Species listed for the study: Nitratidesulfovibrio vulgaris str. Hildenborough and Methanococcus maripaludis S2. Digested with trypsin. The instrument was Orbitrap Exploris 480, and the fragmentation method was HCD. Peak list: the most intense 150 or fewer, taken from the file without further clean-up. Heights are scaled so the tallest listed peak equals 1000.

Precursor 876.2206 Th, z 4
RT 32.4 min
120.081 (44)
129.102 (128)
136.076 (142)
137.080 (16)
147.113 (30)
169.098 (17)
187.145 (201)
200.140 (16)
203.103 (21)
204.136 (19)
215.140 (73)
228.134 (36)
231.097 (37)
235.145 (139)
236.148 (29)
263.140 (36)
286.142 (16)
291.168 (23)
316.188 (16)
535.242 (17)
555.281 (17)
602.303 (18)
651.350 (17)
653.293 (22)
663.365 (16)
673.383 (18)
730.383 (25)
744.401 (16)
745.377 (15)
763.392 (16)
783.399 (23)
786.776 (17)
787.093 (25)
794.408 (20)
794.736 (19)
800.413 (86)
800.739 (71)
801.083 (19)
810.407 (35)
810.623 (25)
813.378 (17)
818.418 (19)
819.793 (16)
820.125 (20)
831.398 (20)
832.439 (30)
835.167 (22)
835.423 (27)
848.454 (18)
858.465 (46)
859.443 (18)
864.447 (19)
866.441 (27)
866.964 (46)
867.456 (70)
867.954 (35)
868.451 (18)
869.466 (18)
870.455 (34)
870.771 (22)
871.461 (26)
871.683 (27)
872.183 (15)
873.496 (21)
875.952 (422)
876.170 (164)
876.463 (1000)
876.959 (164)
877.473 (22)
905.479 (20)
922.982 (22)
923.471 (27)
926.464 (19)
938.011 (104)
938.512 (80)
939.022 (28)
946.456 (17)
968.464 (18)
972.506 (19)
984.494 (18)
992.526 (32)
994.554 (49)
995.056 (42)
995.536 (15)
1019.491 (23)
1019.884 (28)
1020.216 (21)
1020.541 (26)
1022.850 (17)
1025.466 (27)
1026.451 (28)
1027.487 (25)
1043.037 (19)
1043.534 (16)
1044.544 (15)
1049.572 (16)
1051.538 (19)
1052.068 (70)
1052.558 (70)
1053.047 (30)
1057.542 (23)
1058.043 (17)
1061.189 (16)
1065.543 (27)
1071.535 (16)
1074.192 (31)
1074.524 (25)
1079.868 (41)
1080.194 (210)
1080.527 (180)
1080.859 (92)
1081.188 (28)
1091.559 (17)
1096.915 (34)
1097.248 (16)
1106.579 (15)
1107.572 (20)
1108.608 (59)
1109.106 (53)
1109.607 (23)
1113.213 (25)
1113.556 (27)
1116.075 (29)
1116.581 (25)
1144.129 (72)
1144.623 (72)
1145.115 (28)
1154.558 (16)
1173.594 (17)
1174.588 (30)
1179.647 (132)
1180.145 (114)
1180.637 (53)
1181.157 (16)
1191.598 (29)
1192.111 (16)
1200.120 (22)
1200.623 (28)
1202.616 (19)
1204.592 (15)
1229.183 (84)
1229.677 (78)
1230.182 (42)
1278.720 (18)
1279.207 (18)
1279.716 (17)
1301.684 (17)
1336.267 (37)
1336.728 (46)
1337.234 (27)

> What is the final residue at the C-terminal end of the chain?
K = lysine.

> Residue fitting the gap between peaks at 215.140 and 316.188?
That is a gap of 101.048, so it matches threonine (T) (residue mass 101.048).

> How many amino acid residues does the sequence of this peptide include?
It has 34 residues.

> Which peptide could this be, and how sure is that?
TITETDGLDVVAAIDIPNHPKKGQDVGELTGLGK (firm, 99%)

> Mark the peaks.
{"187.145": "a2", "1179.647": "y23(2+)", "129.102": "y1-H2O", "1180.145": "y23(2+) isotope", "938.011": "y18(2+)", "1229.183": "y24(2+)", "938.512": "y18(2+) isotope", "1229.677": "y24(2+) isotope", "215.140": "b2", "1144.129": "y22(2+)", "1144.623": "y22(2+) isotope", "1052.068": "y20(2+)", "1108.608": "y21(2+)", "1180.637": "y23(2+) 2nd isotope", "1109.106": "y21(2+) isotope", "994.554": "y19(2+)", "995.056": "y19(2+) isotope", "1230.182": "y24(2+) 2nd isotope", "228.134": "int(GLG)", "147.113": "y1", "1145.115": "y22(2+) 2nd isotope", "1019.884": "y30(3+)", "939.022": "y18(2+) 2nd isotope", "1027.487": "b10-H2O", "1109.607": "y21(2+) 2nd isotope", "873.496": "y9", "1020.216": "y30(3+) isotope", "820.125": "y24(3+) isotope", "831.398": "b8", "204.136": "y2", "1278.720": "y25(2+)", "651.350": "y13(2+)", "786.776": "y23(3+)", "946.456": "b9", "316.188": "b3", "819.793": "y24(3+)", "663.365": "y19(3+)", "286.142": "int(DGL)"}

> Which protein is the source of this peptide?
4-hydroxy-tetrahydrodipicolinate reductase (dapB, Q6LYR5, Methanococcus maripaludis), residues 20 to 53.

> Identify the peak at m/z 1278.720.
m/z: 1278.720 | Ion: y25(2+) | Description: the last 25 residues (VVAAIDIPNHPKKGQDVGELTGLGK), charge 2+